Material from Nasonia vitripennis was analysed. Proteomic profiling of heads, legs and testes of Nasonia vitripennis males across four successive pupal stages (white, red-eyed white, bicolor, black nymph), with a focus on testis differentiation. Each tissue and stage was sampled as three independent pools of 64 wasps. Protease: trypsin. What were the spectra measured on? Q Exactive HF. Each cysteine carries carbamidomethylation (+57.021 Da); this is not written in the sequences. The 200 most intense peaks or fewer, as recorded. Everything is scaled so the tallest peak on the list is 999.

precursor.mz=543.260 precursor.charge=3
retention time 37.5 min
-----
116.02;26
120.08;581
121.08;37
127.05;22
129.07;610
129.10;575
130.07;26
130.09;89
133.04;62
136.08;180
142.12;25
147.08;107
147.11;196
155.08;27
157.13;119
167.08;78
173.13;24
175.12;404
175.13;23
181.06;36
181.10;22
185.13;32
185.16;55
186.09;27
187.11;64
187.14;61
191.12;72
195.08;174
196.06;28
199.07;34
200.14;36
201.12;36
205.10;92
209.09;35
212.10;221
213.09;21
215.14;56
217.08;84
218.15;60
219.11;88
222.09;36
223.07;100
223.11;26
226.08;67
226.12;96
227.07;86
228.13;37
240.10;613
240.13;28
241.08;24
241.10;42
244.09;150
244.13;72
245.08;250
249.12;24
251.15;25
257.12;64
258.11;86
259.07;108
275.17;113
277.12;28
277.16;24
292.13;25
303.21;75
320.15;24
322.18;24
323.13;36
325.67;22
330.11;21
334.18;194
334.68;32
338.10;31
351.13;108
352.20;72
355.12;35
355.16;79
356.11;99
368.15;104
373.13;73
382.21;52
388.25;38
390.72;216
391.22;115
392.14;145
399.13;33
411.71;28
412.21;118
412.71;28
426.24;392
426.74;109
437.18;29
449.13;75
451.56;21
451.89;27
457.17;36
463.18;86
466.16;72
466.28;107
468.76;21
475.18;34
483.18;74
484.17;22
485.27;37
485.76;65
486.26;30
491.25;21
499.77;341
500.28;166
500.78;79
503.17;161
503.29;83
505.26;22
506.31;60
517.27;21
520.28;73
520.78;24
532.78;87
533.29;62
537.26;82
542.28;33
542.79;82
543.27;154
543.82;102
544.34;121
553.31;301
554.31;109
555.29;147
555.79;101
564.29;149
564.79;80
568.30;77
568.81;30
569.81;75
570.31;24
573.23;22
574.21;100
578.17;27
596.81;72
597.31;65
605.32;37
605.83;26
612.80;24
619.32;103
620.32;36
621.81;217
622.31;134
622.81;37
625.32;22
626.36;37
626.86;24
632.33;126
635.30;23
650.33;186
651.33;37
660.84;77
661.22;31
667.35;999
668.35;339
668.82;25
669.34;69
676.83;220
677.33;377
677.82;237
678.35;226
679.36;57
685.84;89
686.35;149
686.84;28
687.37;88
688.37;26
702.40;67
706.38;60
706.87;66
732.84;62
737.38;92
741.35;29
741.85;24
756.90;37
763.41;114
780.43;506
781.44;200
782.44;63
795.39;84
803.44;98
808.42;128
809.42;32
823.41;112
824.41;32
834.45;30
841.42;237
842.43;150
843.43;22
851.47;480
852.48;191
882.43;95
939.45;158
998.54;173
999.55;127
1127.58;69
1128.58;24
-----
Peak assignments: 120.08 = F immonium; 121.08 = F immonium 13C; 136.08 = Y immonium; 157.13 = internal AI-CO; 175.12 = y1; 185.13 = internal AI; 191.12 = internal FA-CO; 200.14 = internal IN-CO; 217.08 = internal DE-CO; 219.11 = internal FA; 227.07 = internal DE-H2O; 228.13 = internal IN; 240.10 = b2-H2O; 241.08 = b2-NH3; 241.10 = b2-H2O 13C; 244.09 = internal QD; 245.08 = internal DE; 249.12 = internal EF-CO; 257.12 = internal QQ; 258.11 = b2; 277.12 = internal EF; 277.16 = y4++; 303.21 = y2; 325.67 = y5-NH3++; 334.18 = y5++; 334.68 = y5++ 13C; 355.12 = internal QDE-H2O; 368.15 = b3-H2O; 373.13 = internal QDE; 382.21 = y6-NH3++; 390.72 = y6++; 391.22 = y6++ 13C; 392.14 = internal DEF; 426.24 = y7++; 426.74 = y7++ 13C; 463.18 = internal DEFA; 466.28 = y3; 483.18 = b4-H2O; 484.17 = b4-NH3; 499.77 = y8++; 500.28 = y8++ 13C; 500.78 = y8++ 13C2; 553.31 = y4; 554.31 = y4 13C; 555.29 = y9-H2O++; 555.79 = y9-H2O++ 13C; 564.29 = y9++; 564.79 = y9++ 13C; 612.80 = y10-H2O++; 621.81 = y10++; 622.31 = y10++ 13C; 622.81 = y10++ 13C2; 667.35 = y5; 668.35 = y5 13C; 676.83 = y11-H2O++; 677.33 = y11-NH3++; 677.82 = y11-NH3++ 13C; 685.84 = y11++; 741.35 = y12-NH3++; 741.85 = y12-NH3++ 13C; 763.41 = y6-NH3; 780.43 = y6; 781.44 = y6 13C; 782.44 = y6 13C2; 834.45 = y7-NH3; 851.47 = y7; 852.48 = y7 13C; 998.54 = y8; 999.55 = y8 13C; 1127.58 = y9; 1128.58 = y9 13C
Candidates, best first: {"EQQDEFAINSYKR": "secure"}
Modified residues: none
Share of listed intensity explained: 54%
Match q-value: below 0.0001
Species: Nasonia vitripennis
Another precursor seems to contribute: FGSYESQLR, 2+, precursor 543.76. Ions: 205.10 = b2; 292.13 = b3; 503.29 = y4; 632.33 = y5; 795.39 = y6; 882.43 = y7; 939.45 = y8